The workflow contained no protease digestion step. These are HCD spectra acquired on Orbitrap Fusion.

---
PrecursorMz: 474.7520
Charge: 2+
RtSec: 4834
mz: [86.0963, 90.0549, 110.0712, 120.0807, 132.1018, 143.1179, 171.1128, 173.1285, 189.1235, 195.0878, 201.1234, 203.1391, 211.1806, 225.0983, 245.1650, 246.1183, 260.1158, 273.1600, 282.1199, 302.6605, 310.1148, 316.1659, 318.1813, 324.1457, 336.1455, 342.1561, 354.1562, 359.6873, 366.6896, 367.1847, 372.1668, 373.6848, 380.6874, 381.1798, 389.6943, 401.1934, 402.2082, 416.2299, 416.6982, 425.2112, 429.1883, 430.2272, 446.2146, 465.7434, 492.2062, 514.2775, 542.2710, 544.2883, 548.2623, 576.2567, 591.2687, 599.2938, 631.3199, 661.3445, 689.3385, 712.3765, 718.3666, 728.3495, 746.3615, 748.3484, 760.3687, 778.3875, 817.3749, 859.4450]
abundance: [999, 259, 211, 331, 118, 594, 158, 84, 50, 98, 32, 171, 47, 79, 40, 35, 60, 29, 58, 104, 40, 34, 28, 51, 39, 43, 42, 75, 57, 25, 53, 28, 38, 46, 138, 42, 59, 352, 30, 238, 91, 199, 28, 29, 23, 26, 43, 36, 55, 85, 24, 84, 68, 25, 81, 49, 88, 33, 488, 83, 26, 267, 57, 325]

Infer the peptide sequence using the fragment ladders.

Precursor m/z = 474.7520, charge = 2+, neutral mass = 947.489 Da.

The y series is read from the C-terminus and starts from water plus a proton (19.018):
y1 90.0549: +71.0371 = A
y2 203.1391: +113.0842 = L/I
y? 544.2883: +341.1492 = a stretch that the mass alone does not identify
y? 631.3199: +87.0316 = S
y? 778.3875: +147.0676 = F
Subtract the last y ion from the whole peptide (MH+): 170.11 = a gap consistent with A + V, or G + L/I

b ladder, read from the N-terminal end, beginning with a proton (1.007):
b2 171.1128: +170.1055 = a gap consistent with A + V, or G + L/I
b3 318.1813: +147.0685 = F
b5 542.2710: +224.0897 = a gap consistent with H + S
b6 599.2938: +57.0228 = G
b7 746.3615: +147.0677 = F
b8 859.4450: +113.0835 = L/I
What remains between the final b ion and the whole peptide (MH+, less water)? 71.04 = A

Across the two ladders, b 542.2710 to the complement of y 544.2883: 137.06 = H

Combined: [170.1055]FSHGFLA. These steps give only the mass of each gap. I and L are not distinguished.

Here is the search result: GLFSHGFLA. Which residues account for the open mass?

170.1055 = GL (calculated 170.106)
Calculated mass 947.487 Da; observed 947.489 Da.

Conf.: 0.99
Labelled peaks: 86.0963 is immonium L/I | 90.0549 is y1 | 110.0712 is immonium H | 120.0807 is immonium F | 143.1179 is a2 | 171.1128 is b2 | 195.0878 is int. HG | 203.1391 is y2 | 225.0983 is int. SH | 282.1199 is int. SHG | 316.1659 is y6++ | 318.1813 is b3 | 342.1561 is int. HGF | 354.1562 is int. FSH-H2O | 372.1668 is int. FSH | 373.6848 is b7++ | 389.6943 is y7++ | 429.1883 is int. FSHG | 430.2272 is b8++ | 465.7434 is parent-H2O++ | 514.2775 is a5 | 542.2710 is b5 | 544.2883 is y5 | 599.2938 is b6 | 631.3199 is y6 | 718.3666 is a7 | 728.3495 is b7-H2O | 746.3615 is b7 | 778.3875 is y7 | 859.4450 is b8